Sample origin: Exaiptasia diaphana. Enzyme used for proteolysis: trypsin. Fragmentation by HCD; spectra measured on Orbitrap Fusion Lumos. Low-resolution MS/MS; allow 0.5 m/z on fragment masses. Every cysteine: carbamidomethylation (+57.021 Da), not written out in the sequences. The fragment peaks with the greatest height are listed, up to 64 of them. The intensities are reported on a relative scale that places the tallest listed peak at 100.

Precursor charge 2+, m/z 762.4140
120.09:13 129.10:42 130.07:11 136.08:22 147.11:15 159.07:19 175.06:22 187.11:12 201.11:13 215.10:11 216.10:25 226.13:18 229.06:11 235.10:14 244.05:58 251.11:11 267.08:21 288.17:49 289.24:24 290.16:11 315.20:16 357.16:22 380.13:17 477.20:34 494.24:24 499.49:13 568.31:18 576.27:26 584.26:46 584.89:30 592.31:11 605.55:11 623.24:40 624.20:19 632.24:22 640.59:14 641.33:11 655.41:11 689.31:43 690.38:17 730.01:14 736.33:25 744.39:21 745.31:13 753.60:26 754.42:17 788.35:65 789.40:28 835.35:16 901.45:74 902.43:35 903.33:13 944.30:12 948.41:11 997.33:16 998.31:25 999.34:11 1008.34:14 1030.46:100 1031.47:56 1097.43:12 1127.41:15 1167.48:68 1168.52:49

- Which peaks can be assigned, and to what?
  175.06 [y1 +R]; 477.20 [y5]; 576.27 [y6 +V]; 689.31 [y7 +L]; 788.35 [y8 +V]; 901.45 [y9 +I]; 1030.46 [y10 +E]; 1167.48 [y11 +H]; 584.26 [y11^2]; 244.05 [b2 +NE]; 357.16 [b3 +I]; 494.24 [b4 +H]; 623.24 [b5 +E]; 736.33 [b6 +I]; 835.35 [b7 +V]; 948.41 [b8 +L]; 226.13 [b2-H2O]; 216.10 [a2]; 753.60 [parent-H2O^2]; 624.20 [b5 iso1]; 690.38 [y7 iso1]; 789.40 [y8 iso1]; 902.43 [y9 iso1]; 1031.47 [y10 iso1]; 1168.52 [y11 iso1]

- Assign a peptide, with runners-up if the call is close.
    NEIHEIVLVGGSTR | 99%

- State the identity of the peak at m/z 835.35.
  The ion at m/z 835.35 is b7, corresponding to the first 7 residues (NEIHEIV), charge 1+.